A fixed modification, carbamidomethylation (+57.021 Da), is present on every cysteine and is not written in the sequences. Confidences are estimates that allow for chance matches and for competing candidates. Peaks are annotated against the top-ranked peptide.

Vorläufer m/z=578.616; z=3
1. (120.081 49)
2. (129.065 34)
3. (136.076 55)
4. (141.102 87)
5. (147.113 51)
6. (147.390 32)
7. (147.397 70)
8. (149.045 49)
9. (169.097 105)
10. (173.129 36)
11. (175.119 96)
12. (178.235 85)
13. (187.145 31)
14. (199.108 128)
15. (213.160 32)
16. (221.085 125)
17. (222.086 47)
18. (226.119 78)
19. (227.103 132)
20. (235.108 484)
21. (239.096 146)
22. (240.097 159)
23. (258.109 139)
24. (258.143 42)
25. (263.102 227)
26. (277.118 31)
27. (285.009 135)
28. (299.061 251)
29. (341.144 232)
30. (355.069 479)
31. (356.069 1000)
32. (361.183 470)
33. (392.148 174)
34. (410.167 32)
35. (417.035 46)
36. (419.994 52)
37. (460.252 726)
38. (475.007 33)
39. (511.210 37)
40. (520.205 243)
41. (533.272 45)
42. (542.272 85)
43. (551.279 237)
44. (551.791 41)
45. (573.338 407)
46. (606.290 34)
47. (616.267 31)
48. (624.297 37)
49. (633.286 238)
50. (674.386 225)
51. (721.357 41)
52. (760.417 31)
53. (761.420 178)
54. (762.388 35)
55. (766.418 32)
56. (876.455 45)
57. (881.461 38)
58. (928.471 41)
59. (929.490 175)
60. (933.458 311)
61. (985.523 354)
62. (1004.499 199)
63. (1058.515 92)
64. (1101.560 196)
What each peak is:
  175.119 y1
  361.183 y3
  460.252 y4
  573.338 y5
  674.386 y6
  761.420 y7
  876.455 y8
  933.458 y9
  1004.499 y10
  1101.560 y11
  551.279 y11(2+)
  263.102 b2
  392.148 b3
  520.205 b4
  633.286 b5
  542.272 y11-18(2+)
  616.267 b5-17
  235.108 a2
  129.065 int(AG)
  141.102 int(PA-28)
  169.097 int(PA)
  213.160 int(LV)
  226.119 int(PAG)
  240.097 int(EQ-18)
  258.109 int(EQ)
  277.118 int(FE)
  341.144 int(PAGD)
  120.081 immonium F
Candidate peptides:
* DFEQLPAGDSTLVGER	0.99
Modified residues: none; Formula: C74H116N20O28; Theoretical neutral mass: 1732.8268 Da; Share of listed intensity explained: 57%; Cleavages seen: 13 of 15; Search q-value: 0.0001; Observed mass: 1732.826 Da

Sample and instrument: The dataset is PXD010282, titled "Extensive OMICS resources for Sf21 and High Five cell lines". Organisms in this study: Spodoptera frugiperda and Trichoplusia ni. Recorded for this sample: strain: High Five; material: cells; extract: tryptic peptides, high pH reversed-phase prefractionated; method: MaxQuant Andromeda peak list, HCD FTMS. The peptides come from proteins digested with trypsin. Fragment peaks have been charge-reduced to 1+ wherever their charge could be determined.